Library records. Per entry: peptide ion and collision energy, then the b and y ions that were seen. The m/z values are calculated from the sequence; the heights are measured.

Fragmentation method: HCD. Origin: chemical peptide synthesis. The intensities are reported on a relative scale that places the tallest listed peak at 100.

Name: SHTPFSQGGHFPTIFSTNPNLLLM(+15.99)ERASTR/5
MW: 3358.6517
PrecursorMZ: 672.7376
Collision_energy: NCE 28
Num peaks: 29
175.119 7 y1
212.103 10 b4^2
225.098 44 b2
295.672 2 y5^2
326.146 32 b3
433.711 4 y7^2
472.926 33 y12^3
490.253 15 y8^2
518.733 6 b10^2
546.795 20 y9^2
570.267 6 b5
592.268 9 b11^2
603.337 24 y10^2
660.351 17 y17^3
660.359 17 y11^2
691.318 27 b13^2
708.885 100 y12^2
747.860 28 b14^2
765.906 14 y13^2
794.394 5 b22^3
816.430 11 y14^2
821.093 3 y21^3
821.394 16 b15^2
859.946 8 y15^2
864.910 3 b16^2
915.434 4 b17^2
933.481 3 y16^2
972.455 4 b18^2
1183.528 5 b11

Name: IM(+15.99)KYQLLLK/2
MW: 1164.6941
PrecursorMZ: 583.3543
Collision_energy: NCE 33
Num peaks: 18
147.113 51 y1
260.197 39 y2
261.127 31 b2
340.675 1 b5^2
373.281 15 y3
389.222 5 b3
397.217 6 b6^2
453.295 18 y7^2
486.365 16 y4
526.812 68 y8^2
552.285 5 b4
614.424 21 y5
680.344 12 b5
777.487 80 y6
793.428 19 b6
905.582 100 y7
1019.596 2 b8
1052.617 8 y8

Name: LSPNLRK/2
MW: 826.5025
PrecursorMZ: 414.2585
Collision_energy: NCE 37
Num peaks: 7
147.113 12 y1
201.123 34 b2
314.200 69 y5^2
416.298 12 y3
530.341 75 y4
627.394 100 y5
714.426 33 y6

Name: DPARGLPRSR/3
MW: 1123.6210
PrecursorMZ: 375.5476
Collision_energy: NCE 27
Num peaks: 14
175.119 49 y1
213.087 13 b2
258.156 30 y4^2
262.151 29 y2
284.124 6 b3
305.669 19 b6^2
314.698 8 y5^2
343.209 100 y6^2
418.252 24 y3
421.259 8 y7^2
432.246 12 b8^2
456.778 18 y8^2
515.305 11 y4
610.331 14 b6

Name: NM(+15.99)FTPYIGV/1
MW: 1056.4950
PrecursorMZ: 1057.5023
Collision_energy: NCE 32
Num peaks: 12
118.086 1 y1
175.108 2 y2
262.086 100 b2
288.192 22 y3
409.154 47 b3
451.255 4 y4
510.202 50 b4
548.308 76 y5
607.254 3 b5
649.356 9 y6
770.318 6 b6
883.402 6 b7

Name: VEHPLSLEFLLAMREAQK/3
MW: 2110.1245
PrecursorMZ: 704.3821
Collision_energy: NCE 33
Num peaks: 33
147.113 19 y1
229.118 7 b2
275.171 2 y2
346.208 3 y3
366.177 70 b3
417.219 5 y7^2
453.240 6 b8^2
473.761 6 y8^2
475.251 5 y4
526.774 3 b9^2
530.303 3 y9^2
576.314 5 b5
583.316 5 b10^2
603.837 5 y10^2
631.352 8 y5
663.346 5 b6
724.900 2 y12^2
762.393 24 y6
768.416 21 y13^2
776.430 5 b7
824.958 13 y14^2
833.430 52 y7
873.485 100 y15^2
905.473 27 b8
942.014 7 y16^2
946.514 46 y8
983.017 3 b17^2
1052.541 27 b9
1059.598 17 y9
1165.625 9 b10
1206.666 14 y10
1335.709 9 y11
1535.825 6 y13

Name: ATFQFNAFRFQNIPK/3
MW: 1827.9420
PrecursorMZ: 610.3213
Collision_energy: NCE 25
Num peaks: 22
147.113 2 y1
173.092 25 b2
244.166 35 y2
320.160 2 b3
357.250 2 y3
448.219 3 b4
451.764 3 y7^2
471.293 1 y4
525.298 5 y8^2
542.272 1 b9^2
560.817 7 y9^2
595.287 1 b5
599.351 1 y5
617.838 23 y10^2
691.372 100 y11^2
736.857 1 b12^2
755.402 81 y12^2
793.399 1 b13^2
828.936 95 y13^2
879.460 7 y14^2
1234.669 1 y10
1381.738 1 y11

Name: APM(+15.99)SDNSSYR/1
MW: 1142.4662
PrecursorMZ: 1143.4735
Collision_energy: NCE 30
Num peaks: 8
175.119 20 y1
338.182 7 y2
425.214 9 y3
512.246 11 y4
626.289 100 y5
741.316 11 y6
828.348 10 y7
975.384 6 y8